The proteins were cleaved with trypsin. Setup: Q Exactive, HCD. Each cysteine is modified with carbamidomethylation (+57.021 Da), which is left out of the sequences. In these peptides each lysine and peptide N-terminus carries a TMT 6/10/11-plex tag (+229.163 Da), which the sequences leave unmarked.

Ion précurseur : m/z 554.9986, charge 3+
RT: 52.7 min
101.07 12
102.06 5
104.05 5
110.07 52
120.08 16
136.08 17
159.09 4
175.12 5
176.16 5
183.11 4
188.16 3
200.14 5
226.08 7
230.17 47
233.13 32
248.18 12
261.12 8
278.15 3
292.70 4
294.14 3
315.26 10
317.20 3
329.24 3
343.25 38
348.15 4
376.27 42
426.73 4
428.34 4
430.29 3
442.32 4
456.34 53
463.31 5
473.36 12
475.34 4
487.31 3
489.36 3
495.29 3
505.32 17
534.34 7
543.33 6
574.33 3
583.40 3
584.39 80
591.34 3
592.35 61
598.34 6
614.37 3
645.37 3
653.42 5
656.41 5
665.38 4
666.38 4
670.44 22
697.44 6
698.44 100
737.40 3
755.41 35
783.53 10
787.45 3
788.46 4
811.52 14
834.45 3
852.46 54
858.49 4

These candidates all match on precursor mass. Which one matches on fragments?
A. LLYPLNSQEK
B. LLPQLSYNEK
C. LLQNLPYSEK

C: LLQNLPYSEK.

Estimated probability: 99%
Labelled peaks: 101.07 [immonium Q]; 102.06 [immonium E]; 136.08 [immonium Y]; 230.17 [intact tag]; 233.13 [int. PY-CO]; 261.12 [int. PY]; 315.26 [a1]; 343.25 [b1]; 348.15 [int. PYS]; 376.27 [y1]; 426.73 [y5^2]; 428.34 [a2]; 456.34 [b2]; 487.31 [y2-H2O]; 505.32 [y2]; 574.33 [y3-H2O]; 584.39 [b3]; 592.35 [y3]; 670.44 [a4]; 698.44 [b4]; 737.40 [y4-H2O]; 755.41 [y4]; 783.53 [a5]; 811.52 [b5]; 834.45 [y5-H2O]; 852.46 [y5]